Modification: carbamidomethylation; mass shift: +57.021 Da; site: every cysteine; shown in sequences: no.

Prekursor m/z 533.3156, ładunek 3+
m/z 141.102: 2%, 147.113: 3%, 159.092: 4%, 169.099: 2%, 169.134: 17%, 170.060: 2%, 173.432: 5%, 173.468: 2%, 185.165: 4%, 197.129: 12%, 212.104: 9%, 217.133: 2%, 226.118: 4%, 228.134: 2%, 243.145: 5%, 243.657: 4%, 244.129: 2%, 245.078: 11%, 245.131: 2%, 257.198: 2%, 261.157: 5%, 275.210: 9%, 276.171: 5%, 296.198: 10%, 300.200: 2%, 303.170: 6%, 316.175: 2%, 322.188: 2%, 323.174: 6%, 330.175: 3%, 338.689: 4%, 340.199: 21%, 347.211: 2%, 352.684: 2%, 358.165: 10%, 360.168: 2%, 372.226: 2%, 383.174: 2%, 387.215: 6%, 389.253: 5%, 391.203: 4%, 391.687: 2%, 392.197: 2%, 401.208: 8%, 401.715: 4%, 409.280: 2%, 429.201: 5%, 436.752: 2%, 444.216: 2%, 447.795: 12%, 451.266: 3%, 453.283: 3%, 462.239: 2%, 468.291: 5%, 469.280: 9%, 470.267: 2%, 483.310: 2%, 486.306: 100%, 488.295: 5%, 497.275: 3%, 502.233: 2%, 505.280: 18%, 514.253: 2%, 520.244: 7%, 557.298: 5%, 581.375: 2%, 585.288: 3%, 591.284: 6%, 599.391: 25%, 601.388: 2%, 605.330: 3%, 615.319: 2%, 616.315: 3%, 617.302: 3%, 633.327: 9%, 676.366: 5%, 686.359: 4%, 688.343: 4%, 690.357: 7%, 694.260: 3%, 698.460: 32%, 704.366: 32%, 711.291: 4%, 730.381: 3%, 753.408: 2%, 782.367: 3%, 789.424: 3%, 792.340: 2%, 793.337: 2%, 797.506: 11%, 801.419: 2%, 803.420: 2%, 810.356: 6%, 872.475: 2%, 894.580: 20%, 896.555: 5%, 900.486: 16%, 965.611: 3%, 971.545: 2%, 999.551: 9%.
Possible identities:
1. FKDEIAPVVIPNKK (99%)
Modified residues: none
Molecular formula: C75H124N18O20
Theoretical neutral mass: 1596.9239 Da
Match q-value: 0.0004
From protein: Acetyl-CoA C-acetyltransferase (atoB, D5RE94)
Neutral mass: 1596.925 Da
Residues whose order the peaks leave open: F1-K2
Peak labels: [(141.102, "int AP-CO"), (147.113, "y1"), (169.099, "int AP"), (169.134, "int PV-CO"), (197.129, "int PV"), (212.104, "int PN"), (243.145, "int NK"), (243.657, "y4 2+"), (244.129, "int KD"), (245.078, "int DE"), (257.198, "y2-H2O"), (275.210, "y2"), (276.171, "b2"), (296.198, "int PVV"), (300.200, "y5 2+"), (340.199, "int PNK"), (352.684, "b6 2+"), (358.165, "int DEI"), (372.226, "y3-NH3"), (389.253, "y3"), (391.203, "b3"), (401.208, "b7 2+"), (409.280, "int PVVI"), (429.201, "int DEIA"), (447.795, "y8 2+"), (453.283, "int IPNK"), (469.280, "y4-NH3"), (483.310, "y9 2+"), (486.306, "y4"), (502.233, "b4-H2O"), (520.244, "b4"), (599.391, "y5"), (605.330, "a5"), (615.319, "b5-H2O"), (633.327, "b5"), (676.366, "a6"), (686.359, "b6-H2O"), (698.460, "y6"), (704.366, "b6"), (801.419, "b7"), (894.580, "y8"), (900.486, "b8"), (965.611, "y9"), (999.551, "b9")]

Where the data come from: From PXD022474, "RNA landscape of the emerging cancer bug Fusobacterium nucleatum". The sample derives from Fusobacterium nucleatum subsp. nucleatum ATCC 23726. The sample: strain: ATCC 23726. Cleaved with trypsin. For these measurements the instrument was Orbitrap Fusion and fragmentation was done by HCD.